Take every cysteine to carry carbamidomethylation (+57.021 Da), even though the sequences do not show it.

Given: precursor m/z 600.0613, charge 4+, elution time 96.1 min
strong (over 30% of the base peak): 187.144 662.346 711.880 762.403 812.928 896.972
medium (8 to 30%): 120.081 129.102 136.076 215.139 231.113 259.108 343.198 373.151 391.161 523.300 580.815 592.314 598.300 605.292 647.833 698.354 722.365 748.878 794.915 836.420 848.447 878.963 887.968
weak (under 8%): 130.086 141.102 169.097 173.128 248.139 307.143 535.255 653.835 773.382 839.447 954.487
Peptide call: TIQFDPATTVYDACRIIREK
Certainty: 99%
Modifications: only the fixed ones
Chemical formula: C105H169N29O33S
Monoisotopic mass: 2396.2158 Da
Error: +0.1 ppm
Bonds covered: 11 of 19
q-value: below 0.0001
Protein: Talin-1 isoform X1 (LOC113499982, A0A7E5W6Y1)
Protein's organism: Trichoplusia ni
Precursor neutral mass: 2396.216 Da
Residues the ladder does not order: T1-I2, A13-K20
Explained peaks:
immonium F	120.081
y1-H2O+	129.102
y1-NH3+	130.086
immonium Y	136.076
int PA-CO	141.102
int PA	169.097
a2+	187.144
b2+	215.139
b3+	343.198
int QFD	391.161
y8++	523.300
y9++	580.815
b5+	605.292
y10-NH3++	653.835
y10++	662.346
y11++	711.880
y12++	762.403
b7+	773.382
y13++	812.928
y14-H2O++	839.447
y14++	848.447
y15-H2O++	887.968
y15++	896.972
y16++	954.487

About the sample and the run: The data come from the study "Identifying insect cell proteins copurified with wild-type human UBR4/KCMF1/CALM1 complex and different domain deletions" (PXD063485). The sample analysed here came from Trichoplusia ni. Enzymatic digestion was performed using trypsin. MS2 spectra: HCD, acquired on Orbitrap Exploris 480.